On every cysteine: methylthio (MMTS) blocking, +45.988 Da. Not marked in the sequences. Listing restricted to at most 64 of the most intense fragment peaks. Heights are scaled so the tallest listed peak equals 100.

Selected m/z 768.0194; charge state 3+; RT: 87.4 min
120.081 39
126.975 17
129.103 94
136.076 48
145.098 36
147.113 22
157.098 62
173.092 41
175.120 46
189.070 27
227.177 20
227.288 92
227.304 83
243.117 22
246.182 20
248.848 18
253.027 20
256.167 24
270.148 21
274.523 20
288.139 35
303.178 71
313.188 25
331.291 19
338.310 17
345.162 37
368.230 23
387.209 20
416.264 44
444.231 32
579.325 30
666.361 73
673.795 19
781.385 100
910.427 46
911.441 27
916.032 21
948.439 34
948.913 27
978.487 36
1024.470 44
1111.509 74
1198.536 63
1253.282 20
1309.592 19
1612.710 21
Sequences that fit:
#1 GVVGMVFGDNQSSNEDSYIQR: very high, 99%
Mods: none
Formula: C96H148N28O36S
Error: +1.4 ppm
Cleavages seen: 15 of 20
Residues whose order the peaks leave open: G1-V2, V6-F7, G8-Q11
What each peak is:
120.081 39 immonium F
126.975 17 ?
129.103 94 a2
136.076 48 immonium Y
145.098 36 ?
147.113 22 ?
157.098 62 b2
173.092 41 ?
175.120 46 y1
189.070 27 GM internal
227.177 20 ?
227.288 92 ?
227.304 83 ?
243.117 22 ?
246.182 20 ?
248.848 18 ?
253.027 20 ?
256.167 24 b3
270.148 21 ?
274.523 20 ?
288.139 35 VGM internal
303.178 71 y2
313.188 25 b4
331.291 19 ?
338.310 17 ?
345.162 37 ?
368.230 23 ?
387.209 20 VVGM internal
416.264 44 y3
444.231 32 b5
579.325 30 y4
666.361 73 y5
673.795 19 ?
781.385 100 y6
910.427 46 y7
911.441 27 ?
916.032 21 ?
948.439 34 ?
948.913 27 ?
978.487 36 ?
1024.470 44 y8
1111.509 74 y9
1198.536 63 y10
1253.282 20 ?
1309.592 19 ?
1612.710 21 y14

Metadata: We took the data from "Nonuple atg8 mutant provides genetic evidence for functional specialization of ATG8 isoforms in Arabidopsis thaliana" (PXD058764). The biological material was derived from Arabidopsis thaliana. The sample: strain: Col-0; material: seedlings, 7-day-old; extract: streptavidin pull-down of biotinylated proteins, on-bead trypsin digest. The proteins underwent trypsin digestion. Fragmentation by HCD; spectra measured on Orbitrap Exploris 480.